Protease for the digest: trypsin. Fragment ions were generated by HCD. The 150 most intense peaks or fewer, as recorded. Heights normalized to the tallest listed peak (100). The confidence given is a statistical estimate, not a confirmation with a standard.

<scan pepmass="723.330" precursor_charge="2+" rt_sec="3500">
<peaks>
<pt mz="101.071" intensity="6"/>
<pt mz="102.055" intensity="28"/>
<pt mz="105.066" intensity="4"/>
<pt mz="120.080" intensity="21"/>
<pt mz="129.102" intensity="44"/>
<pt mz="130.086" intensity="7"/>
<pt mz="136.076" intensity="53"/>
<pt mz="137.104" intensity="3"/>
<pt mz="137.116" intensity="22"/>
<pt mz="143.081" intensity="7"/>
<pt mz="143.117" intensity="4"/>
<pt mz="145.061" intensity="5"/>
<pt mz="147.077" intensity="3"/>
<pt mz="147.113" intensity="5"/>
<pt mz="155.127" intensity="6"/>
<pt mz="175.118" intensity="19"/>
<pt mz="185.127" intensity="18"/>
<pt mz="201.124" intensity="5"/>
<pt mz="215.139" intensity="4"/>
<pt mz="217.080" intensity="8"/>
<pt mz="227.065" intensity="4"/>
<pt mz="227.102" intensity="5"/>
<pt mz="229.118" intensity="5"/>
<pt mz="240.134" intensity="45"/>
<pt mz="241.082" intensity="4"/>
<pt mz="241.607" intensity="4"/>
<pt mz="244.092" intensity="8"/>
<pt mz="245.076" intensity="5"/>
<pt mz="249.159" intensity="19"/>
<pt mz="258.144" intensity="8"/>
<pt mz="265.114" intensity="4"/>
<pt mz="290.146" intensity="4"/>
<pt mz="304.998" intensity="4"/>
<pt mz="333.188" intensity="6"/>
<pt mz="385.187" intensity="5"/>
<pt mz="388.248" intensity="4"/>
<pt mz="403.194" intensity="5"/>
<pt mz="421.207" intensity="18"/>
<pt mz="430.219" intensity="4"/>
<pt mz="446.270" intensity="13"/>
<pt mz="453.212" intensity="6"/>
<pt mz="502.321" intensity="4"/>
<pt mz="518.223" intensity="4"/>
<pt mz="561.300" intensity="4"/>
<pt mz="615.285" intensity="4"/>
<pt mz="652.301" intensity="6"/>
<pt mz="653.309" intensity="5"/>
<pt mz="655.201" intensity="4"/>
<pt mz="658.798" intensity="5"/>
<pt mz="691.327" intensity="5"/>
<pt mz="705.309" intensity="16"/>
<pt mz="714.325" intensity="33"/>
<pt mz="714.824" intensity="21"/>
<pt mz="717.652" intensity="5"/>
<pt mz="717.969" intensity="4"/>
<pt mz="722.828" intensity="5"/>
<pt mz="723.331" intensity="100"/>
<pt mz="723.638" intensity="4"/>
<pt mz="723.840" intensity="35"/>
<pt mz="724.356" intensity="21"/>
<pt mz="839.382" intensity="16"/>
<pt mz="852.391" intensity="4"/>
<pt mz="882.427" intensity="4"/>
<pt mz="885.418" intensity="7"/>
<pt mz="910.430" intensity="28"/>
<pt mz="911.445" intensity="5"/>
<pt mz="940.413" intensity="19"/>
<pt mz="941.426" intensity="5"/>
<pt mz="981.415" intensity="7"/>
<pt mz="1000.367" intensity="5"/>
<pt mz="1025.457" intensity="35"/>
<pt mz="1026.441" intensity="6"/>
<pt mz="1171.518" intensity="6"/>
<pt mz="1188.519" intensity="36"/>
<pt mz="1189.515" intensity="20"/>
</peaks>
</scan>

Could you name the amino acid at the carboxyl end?
R (arginine).

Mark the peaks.
102.055 is a1 | 136.076 is Imm-Y | 175.118 is y1 | 201.124 is LS internal | 229.118 is DL internal | 240.134 is b2-H2O | 258.144 is b2 | 333.188 is y3 | 403.194 is b3-H2O | 421.207 is b3 | 446.270 is y4 | 518.223 is b4-H2O | 561.300 is y5 | 658.798 is y11^2 | 714.325 is precursor-H2O^2 | 714.824 is precursor-H2O^2+i | 723.331 is precursor^2 | 839.382 is y7 | 910.430 is y8 | 1000.367 is b8 | 1025.457 is y9 | 1188.519 is y10 | 1189.515 is y10+i

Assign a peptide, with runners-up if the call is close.
* EKYN[Deamidated]ADYDLSAR (very strong, 99%)

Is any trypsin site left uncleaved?
After K2; 1 in total.

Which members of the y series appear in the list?
y1, y3, y4, y5, y7, y8, y9, y10 and y11.